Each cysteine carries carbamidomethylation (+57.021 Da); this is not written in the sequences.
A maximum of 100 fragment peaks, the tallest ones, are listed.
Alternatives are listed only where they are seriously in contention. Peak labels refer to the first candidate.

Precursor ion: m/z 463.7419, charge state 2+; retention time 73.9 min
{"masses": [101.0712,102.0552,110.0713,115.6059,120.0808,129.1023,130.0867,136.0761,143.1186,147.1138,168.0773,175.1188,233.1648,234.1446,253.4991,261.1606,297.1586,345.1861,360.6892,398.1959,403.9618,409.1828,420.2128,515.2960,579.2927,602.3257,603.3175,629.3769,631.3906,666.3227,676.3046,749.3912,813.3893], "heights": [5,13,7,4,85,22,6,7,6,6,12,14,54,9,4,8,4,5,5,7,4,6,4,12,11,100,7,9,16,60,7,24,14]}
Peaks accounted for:
y1	175.12
y3	409.18
y5	579.29
y6	666.32
y7	813.39
b2	261.16
y3-CH4SO	345.19
y5-CH4SO	515.30
y6-CH4SO	602.33
y7-CH4SO	749.39
y7-H2O++	398.20
a2	233.16
immonium F	120.08
Best hit: LFSGLSM(ox)R [confident]
Formula: C40H67N11O12S | Monoisotopic mass: 925.4691 Da | Precursor mass error: +0.1 ppm | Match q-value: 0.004 | Organism: Saccharomyces cerevisiae | Measured neutral mass: 925.469 Da | Order taken from the database: G4-L5, S6-M7

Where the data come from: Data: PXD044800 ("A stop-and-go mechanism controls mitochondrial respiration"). The sample was prepared from Saccharomyces cerevisiae. The study asks how assembly of respiratory complex IV and ATP synthase (complex V) is coordinated in yeast mitochondria, identifying the protein Mra1 as a brake on complex IV assembly. Mitochondria from wild-type and knockout yeast were analysed by complexome profiling (blue-native gel slices) and by differential label-free proteomics of triplicate mitochondrial preparations. Experimental condition: material: mitochondria. Digest: trypsin. Instrument used: Orbitrap Exploris 480.